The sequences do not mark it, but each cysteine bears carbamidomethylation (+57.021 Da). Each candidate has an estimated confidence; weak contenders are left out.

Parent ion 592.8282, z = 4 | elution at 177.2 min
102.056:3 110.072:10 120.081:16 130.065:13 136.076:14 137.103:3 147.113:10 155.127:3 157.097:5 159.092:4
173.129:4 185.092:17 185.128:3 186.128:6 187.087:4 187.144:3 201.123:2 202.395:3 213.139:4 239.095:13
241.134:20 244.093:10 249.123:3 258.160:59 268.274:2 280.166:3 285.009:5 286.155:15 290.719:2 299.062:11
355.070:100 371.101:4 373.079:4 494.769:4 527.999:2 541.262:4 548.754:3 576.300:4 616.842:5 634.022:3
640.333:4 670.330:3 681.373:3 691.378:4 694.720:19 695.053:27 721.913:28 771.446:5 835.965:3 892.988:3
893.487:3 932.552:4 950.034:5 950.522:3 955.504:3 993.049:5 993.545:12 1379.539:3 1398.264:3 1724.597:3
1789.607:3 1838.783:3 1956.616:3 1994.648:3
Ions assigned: 147.11 = y1 | 691.38 = y6 | 932.55 = y8 | 616.84 = y10++ | 721.91 = y12++ | 771.45 = y13++ | 835.97 = y14++ | 892.99 = y15++ | 993.05 = y17++ | 694.72 = y18+++ | 286.16 = b2 | 258.16 = a2 | 541.26 = int PSLNE | 640.33 = int PSLNEV | 102.06 = immonium E | 110.07 = immonium H | 120.08 = immonium F | 136.08 = immonium Y | 159.09 = immonium W | 695.05 = y18+++ isotope | 893.49 = y15++ isotope | 993.55 = y17++ isotope
Best match: WVPSLNEVPLHYLKPNSFVK via the M+1 peak (85%)
Mods: none | Molecular formula: C114H171N27O28 | Monoisotopic mass: 2366.2787 Da | Intensity explained: 46% | Bond coverage: 10 of 19 | Protein match: Mini-chromosome maintenance complex-binding protein (MCMBP, Q9BTE3) | Location: 48-67 | Order not shown by the fragments: W1-V2, S4-L5, P9-L10, H11-Y12, L13-K14, P15-V19

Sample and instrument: Species of origin: Homo sapiens. Experimental condition: material: cells; strain: 143B.TK- and its rho0 derivative (mixed); method: SILAC labelling, Q Exactive; silac mix: rho0 cells versus parental 143B.TK- cells. Digestion: trypsin. Fragmentation was done with HCD.